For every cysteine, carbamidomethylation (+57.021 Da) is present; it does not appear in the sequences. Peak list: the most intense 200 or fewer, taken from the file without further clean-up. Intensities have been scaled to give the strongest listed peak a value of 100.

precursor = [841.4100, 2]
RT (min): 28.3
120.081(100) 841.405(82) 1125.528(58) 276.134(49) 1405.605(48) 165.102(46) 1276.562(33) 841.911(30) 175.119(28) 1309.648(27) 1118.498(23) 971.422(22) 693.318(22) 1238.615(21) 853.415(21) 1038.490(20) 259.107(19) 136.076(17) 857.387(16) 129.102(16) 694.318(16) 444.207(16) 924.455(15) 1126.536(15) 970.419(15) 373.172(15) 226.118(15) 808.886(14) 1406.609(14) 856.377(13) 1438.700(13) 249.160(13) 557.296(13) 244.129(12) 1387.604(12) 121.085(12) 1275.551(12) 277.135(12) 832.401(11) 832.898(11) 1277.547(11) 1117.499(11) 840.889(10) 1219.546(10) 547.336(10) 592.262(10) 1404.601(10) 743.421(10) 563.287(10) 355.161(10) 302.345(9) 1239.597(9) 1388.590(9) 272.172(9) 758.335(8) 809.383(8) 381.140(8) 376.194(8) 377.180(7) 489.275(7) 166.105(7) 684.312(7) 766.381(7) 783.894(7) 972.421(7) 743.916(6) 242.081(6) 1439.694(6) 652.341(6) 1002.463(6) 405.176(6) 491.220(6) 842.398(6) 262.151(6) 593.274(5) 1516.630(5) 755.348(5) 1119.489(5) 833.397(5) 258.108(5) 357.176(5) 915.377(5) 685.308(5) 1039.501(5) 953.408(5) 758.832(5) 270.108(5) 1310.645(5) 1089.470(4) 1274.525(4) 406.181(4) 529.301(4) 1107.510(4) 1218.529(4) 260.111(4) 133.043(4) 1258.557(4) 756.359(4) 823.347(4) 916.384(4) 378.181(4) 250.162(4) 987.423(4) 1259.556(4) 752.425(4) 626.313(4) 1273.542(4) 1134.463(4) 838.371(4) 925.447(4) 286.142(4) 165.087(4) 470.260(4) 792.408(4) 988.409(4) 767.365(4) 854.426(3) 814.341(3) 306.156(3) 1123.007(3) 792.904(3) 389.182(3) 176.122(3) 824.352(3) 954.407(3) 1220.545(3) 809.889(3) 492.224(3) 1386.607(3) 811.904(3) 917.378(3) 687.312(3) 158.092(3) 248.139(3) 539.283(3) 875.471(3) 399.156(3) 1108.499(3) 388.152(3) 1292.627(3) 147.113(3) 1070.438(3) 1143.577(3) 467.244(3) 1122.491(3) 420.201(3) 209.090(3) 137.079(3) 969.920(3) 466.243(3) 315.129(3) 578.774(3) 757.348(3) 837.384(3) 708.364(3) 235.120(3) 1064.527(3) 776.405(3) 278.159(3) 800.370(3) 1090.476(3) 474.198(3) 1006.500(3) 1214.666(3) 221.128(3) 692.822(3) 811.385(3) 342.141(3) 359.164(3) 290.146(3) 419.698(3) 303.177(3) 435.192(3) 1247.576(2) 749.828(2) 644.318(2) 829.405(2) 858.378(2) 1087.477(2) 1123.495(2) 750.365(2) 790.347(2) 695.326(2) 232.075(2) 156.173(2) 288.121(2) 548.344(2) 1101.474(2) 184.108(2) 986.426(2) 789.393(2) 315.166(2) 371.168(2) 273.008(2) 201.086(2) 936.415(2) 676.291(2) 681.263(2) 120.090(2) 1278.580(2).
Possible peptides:
  DKEALSNASNYLNSR (confidence 99%)
Modified residues: none
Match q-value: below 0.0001
Order not shown by the fragments: none
Assigned peaks:
  136.076 immonium Y
  137.079 immonium Y iso1
  158.092 y(1)-NH3
  175.119 y(1)
  176.122 y(1) iso1
  226.118 b(2)-H2O
  244.129 b(2)
  262.151 y(2)
  315.166 int(LSN)
  355.161 b(3)-H2O
  359.164 y(3)-NH3
  373.172 b(3)
  376.194 y(3)
  444.207 b(4)
  489.275 y(4)
  529.301 a(5)
  539.283 b(5)-H2O
  557.296 b(5)
  626.313 b(6)-H2O
  644.318 b(6)
  652.341 y(5)
  766.381 y(6)
  783.894 y(14)²⁺
  811.385 b(8)-H2O
  829.405 b(8)
  832.401 p-H2O²⁺
  832.898 p-H2O²⁺ iso1
  833.397 p-H2O²⁺ iso2
  841.405 p²⁺
  841.911 p²⁺ iso1
  853.415 y(7)
  854.426 y(7) iso1
  924.455 y(8)
  1038.490 y(9)
  1039.501 y(9) iso1
  1107.510 y(10)-H2O
  1108.499 y(10)-NH3
  1125.528 y(10)
  1126.536 y(10) iso1
  1238.615 y(11)
  1292.627 y(12)-NH3
  1309.648 y(12)
  1310.645 y(12) iso1
  1438.700 y(13)
  1439.694 y(13) iso1

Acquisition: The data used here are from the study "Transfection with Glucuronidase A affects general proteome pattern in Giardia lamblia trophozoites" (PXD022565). The sample was prepared from Giardia duodenalis assemblage B. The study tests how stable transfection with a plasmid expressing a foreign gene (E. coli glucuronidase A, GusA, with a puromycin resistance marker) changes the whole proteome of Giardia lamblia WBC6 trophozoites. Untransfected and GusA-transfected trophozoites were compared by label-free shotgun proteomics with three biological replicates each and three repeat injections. Sample details: strain: WBC6; material: trophozoites; genotype: wild type (untransfected); medium: modified TYI-S-33. The digesting enzyme was trypsin. Run on Q Exactive HF, fragmented with HCD.